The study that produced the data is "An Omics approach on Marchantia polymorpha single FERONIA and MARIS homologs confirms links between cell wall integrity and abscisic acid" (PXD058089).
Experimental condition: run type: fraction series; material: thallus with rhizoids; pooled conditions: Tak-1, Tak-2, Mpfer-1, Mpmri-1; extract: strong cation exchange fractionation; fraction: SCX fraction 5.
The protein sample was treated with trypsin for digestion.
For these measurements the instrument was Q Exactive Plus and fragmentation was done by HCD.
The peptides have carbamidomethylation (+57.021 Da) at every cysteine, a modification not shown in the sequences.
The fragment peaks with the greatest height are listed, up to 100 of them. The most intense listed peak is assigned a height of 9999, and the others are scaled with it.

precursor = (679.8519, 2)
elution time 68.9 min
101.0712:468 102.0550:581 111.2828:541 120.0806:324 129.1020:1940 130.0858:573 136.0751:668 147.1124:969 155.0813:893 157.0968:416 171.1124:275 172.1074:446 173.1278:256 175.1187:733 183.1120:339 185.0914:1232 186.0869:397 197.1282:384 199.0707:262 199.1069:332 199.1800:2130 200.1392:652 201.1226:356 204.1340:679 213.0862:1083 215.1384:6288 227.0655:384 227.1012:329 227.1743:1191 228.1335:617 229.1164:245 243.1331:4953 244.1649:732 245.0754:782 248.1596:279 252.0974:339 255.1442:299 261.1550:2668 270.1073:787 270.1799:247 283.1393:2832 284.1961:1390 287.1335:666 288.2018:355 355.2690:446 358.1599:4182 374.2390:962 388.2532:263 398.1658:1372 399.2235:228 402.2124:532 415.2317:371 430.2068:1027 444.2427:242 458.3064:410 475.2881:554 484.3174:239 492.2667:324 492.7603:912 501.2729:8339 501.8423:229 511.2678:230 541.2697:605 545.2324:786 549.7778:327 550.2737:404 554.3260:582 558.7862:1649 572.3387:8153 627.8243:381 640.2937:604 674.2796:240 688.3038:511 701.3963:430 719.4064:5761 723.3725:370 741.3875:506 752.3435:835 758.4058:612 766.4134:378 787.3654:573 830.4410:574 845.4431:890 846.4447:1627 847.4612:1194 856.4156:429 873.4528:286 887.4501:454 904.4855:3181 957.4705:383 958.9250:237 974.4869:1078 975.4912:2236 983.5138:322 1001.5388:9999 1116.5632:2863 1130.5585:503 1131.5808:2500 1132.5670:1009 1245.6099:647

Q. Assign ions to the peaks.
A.
1001.5388: y10
501.2729: y10++
572.3387: y6
215.1384: a2
719.4064: y7
243.1331: b2
358.1599: b3
904.4855: y9
1116.5632: y11
283.1393: int. PGQ
261.1550: y3
129.1020: y1-H2O
558.7862: y11++
398.1658: int. DPGQ
185.0914: int. DP-CO
847.4612: y8
213.0862: int. DP
430.2068: int. PGQF
147.1124: y1
374.2390: y4
492.7603: y10-NH3++
155.0813: int. PG
270.1073: int. DPG
245.0754: int. ED
204.1340: y2
1245.6099: y12
228.1335: int. LGG
640.2937: b6
554.3260: y6-H2O
102.0550: imm. E
830.4410: y8-NH3
130.0858: y1-NH3
787.3654: b7
475.2881: y5
101.0712: imm. Q
701.3963: y7-H2O
550.2737: y11-NH3++
186.0869: int. GQ
227.0655: int. ED-H2O
415.2317: y8-H2O++
199.1069: int. PT
549.7778: y11-H2O++
120.0806: imm. F
492.2667: y10-H2O++
171.1124: int. LG

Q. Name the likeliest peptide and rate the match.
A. IEDPGQFPTLGGK - 0.99

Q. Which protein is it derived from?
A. Hyaluronan/mRNA-binding protein domain-containing protein (AXG93_402s1140, A0A176WDL4), residues 462 to 474 (other genes whose proteins hold it: 1).